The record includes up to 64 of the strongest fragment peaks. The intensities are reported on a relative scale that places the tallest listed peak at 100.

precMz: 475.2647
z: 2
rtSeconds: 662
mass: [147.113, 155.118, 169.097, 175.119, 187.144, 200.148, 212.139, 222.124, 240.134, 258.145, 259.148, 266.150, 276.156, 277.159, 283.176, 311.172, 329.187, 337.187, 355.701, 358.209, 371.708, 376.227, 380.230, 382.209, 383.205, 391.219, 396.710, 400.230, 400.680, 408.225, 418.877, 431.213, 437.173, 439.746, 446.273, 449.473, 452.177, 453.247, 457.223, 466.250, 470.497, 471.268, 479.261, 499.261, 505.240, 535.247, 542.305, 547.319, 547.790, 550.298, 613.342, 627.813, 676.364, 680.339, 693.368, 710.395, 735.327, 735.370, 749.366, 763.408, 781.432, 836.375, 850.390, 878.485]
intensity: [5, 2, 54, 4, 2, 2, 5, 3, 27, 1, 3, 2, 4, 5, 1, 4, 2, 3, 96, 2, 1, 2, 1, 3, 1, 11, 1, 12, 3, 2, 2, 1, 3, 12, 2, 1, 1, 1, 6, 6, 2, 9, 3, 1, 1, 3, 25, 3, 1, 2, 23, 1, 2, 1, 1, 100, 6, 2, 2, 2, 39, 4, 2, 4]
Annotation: [(175.12, "y(1)"), (400.23, "y(3)"), (471.27, "y(4)"), (542.31, "y(5)"), (613.34, "y(6)"), (710.40, "y(7)"), (355.70, "y(7) 2+"), (781.43, "y(8)"), (391.22, "y(8) 2+"), (878.49, "y(9)"), (439.75, "y(9) 2+"), (169.10, "b(2)"), (240.13, "b(3)"), (337.19, "b(4)"), (408.23, "b(5)"), (479.26, "b(6)"), (550.30, "b(7)"), (383.21, "y(3)-NH3"), (693.37, "y(7)-NH3"), (222.12, "b(3)-H2O"), (212.14, "a(3)"), (380.23, "a(5)"), (266.15, "int(PAP)"), (311.17, "int(APAA)")]
Ranked matches:
  APAPAAAPQR, probability 0.99
Modifications: none | Calculated mass: 948.5141 Da | Precursor error: +0.8 ppm | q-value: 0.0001 | Species: Toxoplasma gondii | Measured neutral mass: 948.515 Da

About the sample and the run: The sample material stems from Toxoplasma gondii ME49. Proteins were cut into peptides with trypsin.